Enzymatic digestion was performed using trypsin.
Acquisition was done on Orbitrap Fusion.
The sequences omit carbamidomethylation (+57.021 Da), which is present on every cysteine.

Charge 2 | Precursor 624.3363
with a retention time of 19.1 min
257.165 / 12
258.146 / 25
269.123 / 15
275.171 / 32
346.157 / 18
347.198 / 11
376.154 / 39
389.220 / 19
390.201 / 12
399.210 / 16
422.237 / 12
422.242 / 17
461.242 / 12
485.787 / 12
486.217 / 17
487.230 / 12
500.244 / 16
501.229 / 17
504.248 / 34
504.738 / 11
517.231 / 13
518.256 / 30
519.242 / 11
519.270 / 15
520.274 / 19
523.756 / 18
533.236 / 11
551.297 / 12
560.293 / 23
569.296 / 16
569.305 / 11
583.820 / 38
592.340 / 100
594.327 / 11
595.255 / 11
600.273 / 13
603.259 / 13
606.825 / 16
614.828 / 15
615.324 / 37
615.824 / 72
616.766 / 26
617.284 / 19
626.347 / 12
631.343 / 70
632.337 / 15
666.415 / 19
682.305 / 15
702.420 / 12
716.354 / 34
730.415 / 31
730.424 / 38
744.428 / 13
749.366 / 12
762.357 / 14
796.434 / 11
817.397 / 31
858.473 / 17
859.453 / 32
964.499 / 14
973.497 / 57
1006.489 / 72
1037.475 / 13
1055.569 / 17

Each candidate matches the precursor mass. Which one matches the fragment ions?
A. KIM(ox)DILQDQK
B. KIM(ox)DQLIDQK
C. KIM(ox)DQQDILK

A fits best.

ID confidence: 0.99
Matched peaks: y2-NH3 = 258.146; y2 = 275.171; internal-IM(ox)D = 376.154; b3 = 389.220; y3 = 390.201; b4-NH3 = 487.230; y4-H2O = 500.244; y4-NH3 = 501.229; b4 = 504.248; y4 = 518.256; y9 2+ = 560.293; precursor-CH4SO 2+ = 592.340; precursor-H2O 2+ = 615.324; precursor-NH3 2+ = 615.824; y5 = 631.343; b6-CH4SO = 666.415; a6 = 702.420; b6 = 730.415; y6 = 744.428; b7 = 858.473; y7 = 859.453; b8 = 973.497; y8 = 1006.489; y9-CH4SO = 1055.569